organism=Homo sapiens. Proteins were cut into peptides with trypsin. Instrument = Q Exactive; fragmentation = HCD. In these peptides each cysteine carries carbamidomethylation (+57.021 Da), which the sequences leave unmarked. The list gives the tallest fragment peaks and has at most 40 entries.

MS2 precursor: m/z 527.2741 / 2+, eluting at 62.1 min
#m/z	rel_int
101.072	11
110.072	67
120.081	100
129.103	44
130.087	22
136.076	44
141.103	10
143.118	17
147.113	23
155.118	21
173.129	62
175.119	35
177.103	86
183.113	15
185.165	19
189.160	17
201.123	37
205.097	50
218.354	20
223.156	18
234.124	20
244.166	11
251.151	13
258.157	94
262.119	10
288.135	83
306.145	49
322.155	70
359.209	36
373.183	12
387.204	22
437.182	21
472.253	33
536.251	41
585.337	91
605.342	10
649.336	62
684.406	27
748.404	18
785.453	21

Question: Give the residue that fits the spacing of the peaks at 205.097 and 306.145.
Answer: Observed 101.048, residue mass 101.048, matched to threonine (T).

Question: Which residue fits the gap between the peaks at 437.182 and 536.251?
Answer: Gap of 99.069 observed, consistent with residue mass 99.068 for valine (V).

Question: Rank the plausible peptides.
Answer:
- GFTVIVDM[Oxidation]R (99%)

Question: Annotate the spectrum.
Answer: immonium F 120.081; internal TV-CO 173.129; y1 175.119; a2 177.103; internal TV-H2O 183.113; internal TV 201.123; b2 205.097; y2-CH4SO 258.157; b3-H2O 288.135; b3 306.145; y2 322.155; y3-CH4SO 373.183; b4-H2O 387.204; y3 437.182; y4-CH4SO 472.253; y4 536.251; y5-CH4SO 585.337; y5 649.336; y6-CH4SO 684.406; y6 748.404; y7-CH4SO 785.453